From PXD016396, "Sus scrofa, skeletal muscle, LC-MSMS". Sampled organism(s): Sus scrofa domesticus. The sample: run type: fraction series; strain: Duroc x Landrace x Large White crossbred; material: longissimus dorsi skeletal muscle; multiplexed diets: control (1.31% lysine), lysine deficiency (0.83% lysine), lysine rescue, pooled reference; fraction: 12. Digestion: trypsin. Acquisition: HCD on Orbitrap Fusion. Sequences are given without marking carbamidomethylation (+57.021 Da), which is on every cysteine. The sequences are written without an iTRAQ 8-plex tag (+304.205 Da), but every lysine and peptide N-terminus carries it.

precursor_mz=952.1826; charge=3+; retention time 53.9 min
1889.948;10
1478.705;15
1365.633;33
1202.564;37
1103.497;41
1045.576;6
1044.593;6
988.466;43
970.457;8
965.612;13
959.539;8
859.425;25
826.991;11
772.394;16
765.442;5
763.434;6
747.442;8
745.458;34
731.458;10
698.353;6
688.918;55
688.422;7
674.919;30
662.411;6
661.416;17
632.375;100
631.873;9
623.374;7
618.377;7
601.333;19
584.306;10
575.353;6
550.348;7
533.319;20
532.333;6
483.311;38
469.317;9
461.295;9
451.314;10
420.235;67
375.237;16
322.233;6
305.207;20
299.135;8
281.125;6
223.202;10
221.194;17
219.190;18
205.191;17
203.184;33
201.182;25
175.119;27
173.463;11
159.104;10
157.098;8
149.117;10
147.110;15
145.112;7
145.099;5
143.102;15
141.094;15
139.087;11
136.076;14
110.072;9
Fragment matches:
y1+ +R 175.119
y3+ +SI 375.237
y5+ +PE 601.333
y7+ +GN 772.394
y8+ +S 859.425
y9+ +E 988.466
y10+ +D 1103.497
y11+ +V 1202.564
y12+ +Y 1365.633
y13+ +L 1478.705
y17+ 1889.948
b1+ +D 420.235
b2+ +L 533.319
b3+ +K 965.612
b3++ 483.311
b5++ +PS 575.353
b6++ +N 632.375
b7++ +I 688.918
b8++ +L 745.458
b9++ +Y 826.991
y5-NH3+ 584.306
y6-NH3+ 698.353
y9-H2O+ 970.457
b6-H2O++ 623.374
internal-PSN-H2O 281.125
internal-PSN 299.135
immonium Y 136.076
Candidate peptides:
#1 DLKPSNILYVDESGNPESIR, 99%
Mods: only the fixed ones
Elemental formula: C111[13C]14H204N32[15N]2O41
Monoisotopic mass: 2853.5334 Da
Share of listed intensity explained: 62%
Precursor neutral mass: 2853.526 Da